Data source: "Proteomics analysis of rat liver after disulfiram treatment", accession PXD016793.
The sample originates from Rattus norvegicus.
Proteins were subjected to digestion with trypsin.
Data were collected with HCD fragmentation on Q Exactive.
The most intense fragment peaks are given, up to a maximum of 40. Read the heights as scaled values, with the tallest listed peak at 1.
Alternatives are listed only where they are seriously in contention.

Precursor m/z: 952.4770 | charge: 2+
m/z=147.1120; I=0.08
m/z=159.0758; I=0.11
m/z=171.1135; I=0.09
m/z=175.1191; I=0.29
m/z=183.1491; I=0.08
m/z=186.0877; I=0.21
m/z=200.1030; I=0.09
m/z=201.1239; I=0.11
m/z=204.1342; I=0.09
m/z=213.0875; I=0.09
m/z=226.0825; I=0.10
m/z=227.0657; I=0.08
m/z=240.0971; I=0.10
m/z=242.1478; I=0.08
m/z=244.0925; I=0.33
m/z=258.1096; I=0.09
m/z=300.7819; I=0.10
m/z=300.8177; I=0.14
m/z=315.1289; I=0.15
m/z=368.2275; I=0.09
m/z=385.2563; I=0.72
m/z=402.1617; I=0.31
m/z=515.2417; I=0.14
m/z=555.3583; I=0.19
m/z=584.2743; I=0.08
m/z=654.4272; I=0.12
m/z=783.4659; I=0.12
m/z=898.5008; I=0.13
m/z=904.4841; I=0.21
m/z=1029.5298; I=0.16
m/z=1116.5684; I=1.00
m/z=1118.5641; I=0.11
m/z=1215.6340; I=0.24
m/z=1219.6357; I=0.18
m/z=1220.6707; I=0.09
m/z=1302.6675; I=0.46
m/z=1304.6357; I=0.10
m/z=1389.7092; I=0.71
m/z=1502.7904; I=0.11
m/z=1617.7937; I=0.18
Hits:
#1 SAQDLSSVSMDEVGIPLR (high)
Mods: none
Molecular formula: C79H134N22O30S
Calculated mass: 1902.9357 Da
Intensity explained: 76%
Bonds covered: 14 of 17
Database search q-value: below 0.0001
Matched peaks:
m/z=147.1120; I=0.08; annotation=?
m/z=159.0758; I=0.11; annotation=b2
m/z=171.1135; I=0.09; annotation=int GI
m/z=175.1191; I=0.29; annotation=y1
m/z=183.1491; I=0.08; annotation=?
m/z=186.0877; I=0.21; annotation=?
m/z=200.1030; I=0.09; annotation=int AQ
m/z=201.1239; I=0.11; annotation=int LS
m/z=204.1342; I=0.09; annotation=?
m/z=213.0875; I=0.09; annotation=?
m/z=226.0825; I=0.10; annotation=?
m/z=227.0657; I=0.08; annotation=?
m/z=240.0971; I=0.10; annotation=?
m/z=242.1478; I=0.08; annotation=?
m/z=244.0925; I=0.33; annotation=int QD
m/z=258.1096; I=0.09; annotation=?
m/z=300.7819; I=0.10; annotation=?
m/z=300.8177; I=0.14; annotation=?
m/z=315.1289; I=0.15; annotation=int AQD
m/z=368.2275; I=0.09; annotation=y3-NH3
m/z=385.2563; I=0.72; annotation=y3
m/z=402.1617; I=0.31; annotation=b4
m/z=515.2417; I=0.14; annotation=b5
m/z=555.3583; I=0.19; annotation=y5
m/z=584.2743; I=0.08; annotation=b6-H2O
m/z=654.4272; I=0.12; annotation=y6
m/z=783.4659; I=0.12; annotation=y7
m/z=898.5008; I=0.13; annotation=y8
m/z=904.4841; I=0.21; annotation=?
m/z=1029.5298; I=0.16; annotation=y9
m/z=1116.5684; I=1.00; annotation=y10
m/z=1118.5641; I=0.11; annotation=?
m/z=1215.6340; I=0.24; annotation=y11
m/z=1219.6357; I=0.18; annotation=?
m/z=1220.6707; I=0.09; annotation=?
m/z=1302.6675; I=0.46; annotation=y12
m/z=1304.6357; I=0.10; annotation=?
m/z=1389.7092; I=0.71; annotation=y13
m/z=1502.7904; I=0.11; annotation=y14
m/z=1617.7937; I=0.18; annotation=y15